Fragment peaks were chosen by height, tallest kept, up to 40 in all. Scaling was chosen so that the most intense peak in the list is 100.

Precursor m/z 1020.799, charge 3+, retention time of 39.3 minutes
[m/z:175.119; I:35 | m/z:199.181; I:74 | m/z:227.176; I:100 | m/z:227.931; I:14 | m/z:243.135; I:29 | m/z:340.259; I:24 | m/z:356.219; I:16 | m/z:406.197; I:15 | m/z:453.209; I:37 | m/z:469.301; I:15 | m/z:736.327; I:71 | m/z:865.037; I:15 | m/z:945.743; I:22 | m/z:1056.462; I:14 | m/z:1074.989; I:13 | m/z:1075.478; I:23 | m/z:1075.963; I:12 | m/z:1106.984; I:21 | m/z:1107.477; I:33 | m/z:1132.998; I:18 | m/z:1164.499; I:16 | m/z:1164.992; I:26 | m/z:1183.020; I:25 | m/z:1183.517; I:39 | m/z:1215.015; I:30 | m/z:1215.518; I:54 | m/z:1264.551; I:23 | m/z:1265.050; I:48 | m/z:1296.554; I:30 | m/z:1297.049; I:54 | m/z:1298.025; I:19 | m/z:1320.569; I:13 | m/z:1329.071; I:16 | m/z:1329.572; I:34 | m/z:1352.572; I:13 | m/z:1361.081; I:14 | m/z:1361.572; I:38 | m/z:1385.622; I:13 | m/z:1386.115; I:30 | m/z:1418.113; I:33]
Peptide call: LLLEYTDTSYEEKRYTM(ox)GDAPDYDR [0.90]
Modified residues: oxidation on M17
Matched intensity: 83%
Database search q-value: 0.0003
Observed mass: 3059.375 Da
Residues whose order the peaks leave open: S9-D19, A20-D22
Ion assignments:
- y1, 175.12
- a2, 199.18
- b2, 227.18
- int LE, 243.14
- b3, 340.26
- int LLE, 356.22
- int LEY, 406.20
- y3, 453.21
- b4, 469.30
- y6, 736.33
- y17^2, 1056.46
- y18^2, 1106.98
- y18^2+i, 1107.48
- y19^2, 1164.50
- y19^2+i, 1164.99
- y20-CH4SO^2, 1183.02
- y20-CH4SO^2+i, 1183.52
- y20^2, 1215.02
- y20^2+i, 1215.52
- y21-CH4SO^2, 1264.55
- y21-CH4SO^2+i, 1265.05
- y21^2, 1296.55
- y21^2+i, 1297.05
- y22-CH4SO^2, 1329.07
- y22-CH4SO^2+i, 1329.57
- y22-NH3^2, 1352.57
- y22^2, 1361.08
- y22^2+i, 1361.57
- b23^2, 1386.12

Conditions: The study covers Mus musculus and Heterocephalus glaber. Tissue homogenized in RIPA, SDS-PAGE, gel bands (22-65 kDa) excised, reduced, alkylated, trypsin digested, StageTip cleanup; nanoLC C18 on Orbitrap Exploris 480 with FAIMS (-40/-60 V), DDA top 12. Experimental condition: extract: in-gel tryptic digest. Digest: trypsin. Instrument: Orbitrap Exploris 480; fragmentation: HCD.